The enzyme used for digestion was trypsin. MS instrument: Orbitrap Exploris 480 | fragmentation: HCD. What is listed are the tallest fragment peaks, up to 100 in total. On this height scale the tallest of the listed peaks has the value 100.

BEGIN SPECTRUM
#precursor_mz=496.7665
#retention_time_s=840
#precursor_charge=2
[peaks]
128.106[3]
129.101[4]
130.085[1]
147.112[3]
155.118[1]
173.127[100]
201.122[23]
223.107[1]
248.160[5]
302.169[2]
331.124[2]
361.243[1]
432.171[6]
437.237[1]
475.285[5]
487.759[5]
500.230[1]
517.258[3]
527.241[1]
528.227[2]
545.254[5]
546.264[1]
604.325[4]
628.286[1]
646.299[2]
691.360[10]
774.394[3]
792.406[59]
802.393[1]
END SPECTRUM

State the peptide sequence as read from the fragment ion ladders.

The precursor has m/z 496.7665 and charge 2+, which gives a neutral mass of 991.518 Da.

y ions read from the C-terminal end; the starting point is water plus a proton (19.018):
y1 147.112: +128.094 = K
y2 248.160: +101.048 = T
y3 361.243: +113.083 = L/I
y4 475.285: +114.042 = N
y5 604.325: +129.040 = E
y6 691.360: +87.035 = S
y7 792.406: +101.046 = T
Intact peptide (MH+) less the final y ion: 200.12 = a gap (could be L/I + S, or T + V, in either order)

b series read N-terminus first; origin at a proton (1.007):
b2 201.122: +200.115 = a gap (could be L/I + S, or T + V, in either order)
b3 302.169: +101.047 = T

Reading, N- to C-terminus: (200.115 Da)TSENLTK (unresolved stretches are given as masses). Each L may be isoleucine.

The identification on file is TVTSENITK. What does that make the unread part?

TV weighs 200.116, for the gap of 200.115.
Peptide mass: 991.519 Da (calculated).

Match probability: 99%
Assigned peaks: y1 147.112, y2 248.160, y3 361.243, y4 475.285, y5 604.325, y6 691.360, y7 792.406, b2 201.122, b3 302.169, y1-H2O 129.101, y1-NH3 130.085, y7-H2O 774.394, y8-H2O²⁺ 437.237, b5-H2O 500.230, a2 173.127, p-H2O²⁺ 487.759, internal SEN 331.124, internal TSEN 432.171